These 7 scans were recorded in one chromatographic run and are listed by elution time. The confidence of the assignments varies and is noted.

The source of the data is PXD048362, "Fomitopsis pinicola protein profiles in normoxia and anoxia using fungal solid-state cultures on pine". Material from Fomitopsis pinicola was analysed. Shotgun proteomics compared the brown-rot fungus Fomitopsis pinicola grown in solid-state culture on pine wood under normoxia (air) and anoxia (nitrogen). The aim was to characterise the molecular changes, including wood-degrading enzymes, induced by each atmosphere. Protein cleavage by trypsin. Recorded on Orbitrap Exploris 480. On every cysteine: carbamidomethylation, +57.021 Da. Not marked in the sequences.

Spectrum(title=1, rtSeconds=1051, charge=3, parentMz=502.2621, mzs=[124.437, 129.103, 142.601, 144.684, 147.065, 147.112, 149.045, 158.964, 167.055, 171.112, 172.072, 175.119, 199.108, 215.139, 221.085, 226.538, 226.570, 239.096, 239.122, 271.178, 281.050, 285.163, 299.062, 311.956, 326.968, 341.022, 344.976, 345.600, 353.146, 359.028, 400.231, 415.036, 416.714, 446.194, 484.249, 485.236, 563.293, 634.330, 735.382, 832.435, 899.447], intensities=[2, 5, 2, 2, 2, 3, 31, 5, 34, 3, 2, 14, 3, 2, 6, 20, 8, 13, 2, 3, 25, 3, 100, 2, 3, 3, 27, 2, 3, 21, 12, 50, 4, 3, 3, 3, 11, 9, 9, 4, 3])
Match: no reliable match
Some peaks fit a peptide that may have been co-isolated: NGPTAYPGAR (2+, m/z 502.25): 172.072 b2; 175.119 y1; 400.231 y4; 563.293 y5; 634.330 y6; 735.382 y7; 832.435 y8

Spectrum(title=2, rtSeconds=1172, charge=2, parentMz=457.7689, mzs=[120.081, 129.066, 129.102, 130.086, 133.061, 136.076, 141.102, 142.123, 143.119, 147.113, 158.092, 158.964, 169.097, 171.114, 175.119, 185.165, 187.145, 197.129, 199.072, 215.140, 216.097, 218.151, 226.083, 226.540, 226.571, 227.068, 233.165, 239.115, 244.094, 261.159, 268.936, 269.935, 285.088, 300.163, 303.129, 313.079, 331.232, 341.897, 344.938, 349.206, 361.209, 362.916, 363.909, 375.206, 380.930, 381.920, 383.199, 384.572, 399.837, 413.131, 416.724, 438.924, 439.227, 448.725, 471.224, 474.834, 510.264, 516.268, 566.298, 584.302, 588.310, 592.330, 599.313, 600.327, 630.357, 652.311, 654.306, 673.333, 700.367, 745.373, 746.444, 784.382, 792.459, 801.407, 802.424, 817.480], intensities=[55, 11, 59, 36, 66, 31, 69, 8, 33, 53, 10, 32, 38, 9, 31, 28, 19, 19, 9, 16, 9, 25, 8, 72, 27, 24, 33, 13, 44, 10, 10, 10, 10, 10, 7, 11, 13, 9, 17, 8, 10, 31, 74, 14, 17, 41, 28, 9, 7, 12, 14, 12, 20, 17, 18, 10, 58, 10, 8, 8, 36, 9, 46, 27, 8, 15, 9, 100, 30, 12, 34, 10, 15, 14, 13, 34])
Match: LNNELLAK
Chance of being right: 45%
Peak identities: 147.113 y1 +K; 218.151 y2 +A; 331.232 y3 +L; 471.224 b4; 584.302 b5 +L; 129.102 y1-H2O; 130.086 y1-NH3; 566.298 b5-H2O

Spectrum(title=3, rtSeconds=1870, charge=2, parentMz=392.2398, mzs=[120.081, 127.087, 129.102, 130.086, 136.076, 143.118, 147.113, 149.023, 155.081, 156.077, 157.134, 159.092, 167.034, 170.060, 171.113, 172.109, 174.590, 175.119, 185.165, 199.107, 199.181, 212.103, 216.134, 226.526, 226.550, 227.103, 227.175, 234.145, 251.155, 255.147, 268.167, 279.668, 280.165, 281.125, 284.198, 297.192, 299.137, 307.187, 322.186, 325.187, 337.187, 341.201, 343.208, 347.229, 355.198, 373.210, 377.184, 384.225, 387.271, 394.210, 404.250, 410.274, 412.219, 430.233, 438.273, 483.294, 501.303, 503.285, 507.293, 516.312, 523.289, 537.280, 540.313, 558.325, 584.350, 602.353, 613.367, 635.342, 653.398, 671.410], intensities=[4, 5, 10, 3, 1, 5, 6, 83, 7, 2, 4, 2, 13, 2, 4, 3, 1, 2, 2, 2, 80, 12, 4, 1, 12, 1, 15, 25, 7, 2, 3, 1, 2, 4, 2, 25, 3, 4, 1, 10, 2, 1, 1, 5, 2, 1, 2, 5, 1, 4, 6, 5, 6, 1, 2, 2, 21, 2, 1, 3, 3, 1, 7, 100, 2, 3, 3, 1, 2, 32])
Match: no peptide assigned
Some peaks fit a peptide that may have been co-isolated: LLGPGLSK (2+, m/z 392.75): 147.113 y1; 227.175 b2; 234.145 y2; 284.198 b3; 347.229 y3; 404.250 y4; 438.273 b5; 501.303 y5; 558.325 y6; 671.410 y7

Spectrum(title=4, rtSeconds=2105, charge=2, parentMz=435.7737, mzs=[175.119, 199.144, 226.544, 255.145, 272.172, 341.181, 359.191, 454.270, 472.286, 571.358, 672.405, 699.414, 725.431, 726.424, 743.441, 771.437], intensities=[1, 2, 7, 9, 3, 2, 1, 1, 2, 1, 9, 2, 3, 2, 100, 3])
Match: VVTPVVTR
Chance of being right: 75%
Peak identities: 175.119 y1 +R; 571.358 y5; 672.405 y6 +T; 199.144 b2 +VV

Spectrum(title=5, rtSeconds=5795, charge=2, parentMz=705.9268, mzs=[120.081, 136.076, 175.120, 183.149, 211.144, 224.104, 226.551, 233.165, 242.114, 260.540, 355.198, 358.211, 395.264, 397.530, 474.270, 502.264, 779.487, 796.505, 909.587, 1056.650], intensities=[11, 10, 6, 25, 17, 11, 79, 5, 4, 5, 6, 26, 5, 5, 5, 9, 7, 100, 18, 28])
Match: GSPIFIPILAINR
Chance of being right: 90%
PTMs: none
Calculated mass: 1409.8395 Da
Intensity explained: 73%
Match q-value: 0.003
Source protein: Cytochrome P450 (FOMPIDRAFT_1045390, S8EJM6)
Peak identities: 175.120 y1 +R; 796.505 y7; 909.587 y8 +I; 1056.650 y9 +F; 242.114 b3 +GSP; 355.198 b4 +I; 502.264 b5 +F; 779.487 y7-NH3; 224.104 b3-H2O; 474.270 a5; 183.149 internal PI-CO; 211.144 internal PI; 358.211 internal PIF; 395.264 internal PILA; 120.081 immonium F

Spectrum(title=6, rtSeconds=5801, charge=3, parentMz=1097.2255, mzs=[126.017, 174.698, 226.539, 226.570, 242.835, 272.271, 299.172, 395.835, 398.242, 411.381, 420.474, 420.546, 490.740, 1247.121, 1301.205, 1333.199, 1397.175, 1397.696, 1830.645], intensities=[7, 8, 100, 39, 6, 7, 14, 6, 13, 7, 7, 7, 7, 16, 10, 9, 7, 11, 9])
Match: GLQVVETAANIPTALLGDTIEVSRDM[Oxidation]DTSTR
Chance of being right: 60%
Peak identities: 1397.175 y26++; 299.172 b3 +GLQ; 398.242 b4 +V

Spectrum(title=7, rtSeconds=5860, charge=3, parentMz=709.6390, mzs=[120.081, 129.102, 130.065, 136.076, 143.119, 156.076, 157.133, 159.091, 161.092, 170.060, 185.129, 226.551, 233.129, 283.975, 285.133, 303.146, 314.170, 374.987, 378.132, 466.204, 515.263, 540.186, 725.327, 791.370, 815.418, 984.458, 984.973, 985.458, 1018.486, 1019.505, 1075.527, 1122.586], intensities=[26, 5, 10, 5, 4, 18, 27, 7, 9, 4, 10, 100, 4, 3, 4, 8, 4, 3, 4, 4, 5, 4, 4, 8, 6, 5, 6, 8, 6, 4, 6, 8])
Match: unidentified